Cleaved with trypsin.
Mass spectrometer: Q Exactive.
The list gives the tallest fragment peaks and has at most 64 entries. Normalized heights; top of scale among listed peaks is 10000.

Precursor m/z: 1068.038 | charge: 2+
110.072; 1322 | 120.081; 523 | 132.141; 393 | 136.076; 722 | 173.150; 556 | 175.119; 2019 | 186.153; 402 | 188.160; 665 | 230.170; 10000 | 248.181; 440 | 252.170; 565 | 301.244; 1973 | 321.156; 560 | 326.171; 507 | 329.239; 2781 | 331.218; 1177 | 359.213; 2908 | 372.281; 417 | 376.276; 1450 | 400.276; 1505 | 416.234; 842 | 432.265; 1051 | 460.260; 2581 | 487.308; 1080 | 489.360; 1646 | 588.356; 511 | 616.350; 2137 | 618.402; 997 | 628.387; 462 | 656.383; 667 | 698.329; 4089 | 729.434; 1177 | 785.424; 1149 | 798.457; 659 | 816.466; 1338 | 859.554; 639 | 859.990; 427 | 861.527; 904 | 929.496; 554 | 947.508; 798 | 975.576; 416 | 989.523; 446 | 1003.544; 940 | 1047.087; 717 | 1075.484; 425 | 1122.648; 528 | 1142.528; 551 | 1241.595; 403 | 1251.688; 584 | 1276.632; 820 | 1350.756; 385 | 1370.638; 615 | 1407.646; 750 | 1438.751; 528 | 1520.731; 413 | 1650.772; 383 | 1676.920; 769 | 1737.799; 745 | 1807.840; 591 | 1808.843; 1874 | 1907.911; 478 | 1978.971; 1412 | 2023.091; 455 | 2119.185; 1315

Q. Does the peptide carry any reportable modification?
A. Yes, the following: a TMT 6/10/11-plex tag on the N-terminus.

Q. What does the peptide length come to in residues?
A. Number of residues: 17.

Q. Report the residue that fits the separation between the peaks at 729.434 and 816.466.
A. Subtraction gives 87.032, which matches the residue mass of serine (S) (87.032).

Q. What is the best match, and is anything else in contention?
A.
1. (+229.16)-VASELSMIYVDTGAMYR [0.99]

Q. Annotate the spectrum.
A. 136.076 [imm. Y] | 175.119 [y1] | 230.170 [intact tag] | 301.244 [a1] | 321.156 [y2-NH3] | 329.239 [b1] | 372.281 [a2] | 400.276 [b2] | 487.308 [b3] | 588.356 [a4] | 616.350 [b4] | 698.329 [y6] | 729.434 [b5] | 798.457 [b6-H2O] | 816.466 [b6] | 929.496 [b7-H2O] | 947.508 [b7] | 1075.484 [y9]

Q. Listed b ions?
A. b1, b2, b3, b4, b5, b6 and b7.